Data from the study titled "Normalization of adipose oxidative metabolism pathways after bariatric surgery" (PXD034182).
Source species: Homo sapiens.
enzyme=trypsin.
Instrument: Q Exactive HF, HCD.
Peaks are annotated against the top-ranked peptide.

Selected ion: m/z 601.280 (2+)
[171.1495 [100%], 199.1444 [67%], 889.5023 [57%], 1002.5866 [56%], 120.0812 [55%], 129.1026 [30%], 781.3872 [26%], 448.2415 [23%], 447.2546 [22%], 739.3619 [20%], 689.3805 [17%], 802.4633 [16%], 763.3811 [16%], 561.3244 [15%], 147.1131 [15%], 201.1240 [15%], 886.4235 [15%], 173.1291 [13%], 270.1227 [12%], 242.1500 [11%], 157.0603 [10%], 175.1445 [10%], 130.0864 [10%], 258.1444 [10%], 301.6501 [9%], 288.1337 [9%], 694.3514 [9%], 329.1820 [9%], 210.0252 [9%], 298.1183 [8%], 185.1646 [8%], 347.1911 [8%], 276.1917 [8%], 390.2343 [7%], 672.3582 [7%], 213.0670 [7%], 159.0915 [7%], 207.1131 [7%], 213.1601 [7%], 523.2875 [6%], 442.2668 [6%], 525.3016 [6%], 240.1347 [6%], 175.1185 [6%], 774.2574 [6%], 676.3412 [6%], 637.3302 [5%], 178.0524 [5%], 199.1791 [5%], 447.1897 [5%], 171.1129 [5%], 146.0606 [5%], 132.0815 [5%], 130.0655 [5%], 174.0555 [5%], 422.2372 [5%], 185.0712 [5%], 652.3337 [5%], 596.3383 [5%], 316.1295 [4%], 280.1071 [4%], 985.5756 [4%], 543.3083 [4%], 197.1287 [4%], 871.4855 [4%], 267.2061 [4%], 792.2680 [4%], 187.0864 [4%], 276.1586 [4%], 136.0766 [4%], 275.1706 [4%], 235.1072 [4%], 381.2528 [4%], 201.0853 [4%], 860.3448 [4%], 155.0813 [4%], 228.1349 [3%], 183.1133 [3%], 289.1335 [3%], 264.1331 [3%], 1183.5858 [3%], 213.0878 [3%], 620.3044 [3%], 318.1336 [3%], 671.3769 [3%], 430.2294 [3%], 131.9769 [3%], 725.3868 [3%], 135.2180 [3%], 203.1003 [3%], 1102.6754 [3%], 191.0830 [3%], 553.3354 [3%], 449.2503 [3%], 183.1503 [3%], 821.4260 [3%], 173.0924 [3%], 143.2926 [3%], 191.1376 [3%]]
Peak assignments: 147.1131 -> y(1), 275.1706 -> y(2), 422.2372 -> y(3), 523.2875 -> y(4), 652.3337 -> y(5), 739.3619 -> y(6), 886.4235 -> y(7), 316.1295 -> b(2), 129.1026 -> y(1)-H2O, 130.0864 -> y(1)-NH3, 258.1444 -> y(2)-NH3, 298.1183 -> b(2)-H2O, 288.1337 -> a(2), 120.0812 -> imm. F, 159.0915 -> imm. W
Possible identities:
#1 EWFSETFQK	99%
Mods: none | Chemical formula: C57H76N12O17 | Calculated monoisotopic mass: 1200.5451 Da | Explained intensity: 20% | Backbone bonds with an ion: 7 of 8 | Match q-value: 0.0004 | Species: Homo sapiens | Precursor neutral mass: 1200.545 Da
Another precursor seems to contribute: VVISLQLTAEK, charge 2, m/z 600.86; its peaks: 199.1444 -> b(2), 347.1911 -> y(3), 448.2415 -> y(4), 561.3244 -> y(5), 689.3805 -> y(6), 802.4633 -> y(7), 889.5023 -> y(8), 1002.5866 -> y(9)